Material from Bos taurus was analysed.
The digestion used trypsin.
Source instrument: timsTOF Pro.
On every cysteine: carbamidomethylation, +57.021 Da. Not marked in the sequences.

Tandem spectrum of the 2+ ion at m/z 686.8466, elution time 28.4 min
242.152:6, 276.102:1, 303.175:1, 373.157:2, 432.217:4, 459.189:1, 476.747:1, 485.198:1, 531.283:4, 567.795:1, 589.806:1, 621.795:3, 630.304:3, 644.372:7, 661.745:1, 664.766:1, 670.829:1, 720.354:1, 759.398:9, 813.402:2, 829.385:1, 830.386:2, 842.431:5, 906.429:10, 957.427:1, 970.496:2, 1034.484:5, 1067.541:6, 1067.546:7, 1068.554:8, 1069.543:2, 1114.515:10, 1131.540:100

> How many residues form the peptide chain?
11 residues.

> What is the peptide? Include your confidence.
IQPQM[+15.9949]DLVEQR
Estimated probability: 0.99

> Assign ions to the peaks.
242.152 (b2); 276.102 (QM[+15.9949] internal); 303.175 (y2); 432.217 (y3); 531.283 (y4); 621.795 (y10-NH3 2+); 630.304 (y10 2+); 644.372 (y5); 759.398 (y6); 842.431 (y7-CH4SO); 906.429 (y7); 1034.484 (y8); 1067.541 (y9-CH4SO); 1068.554 (y9-CH4SO M+1); 1114.515 (y9-NH3); 1131.540 (y9)

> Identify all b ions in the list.
b2.

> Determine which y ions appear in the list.
y2, y3, y4, y5, y6, y7, y8, y9 and y10.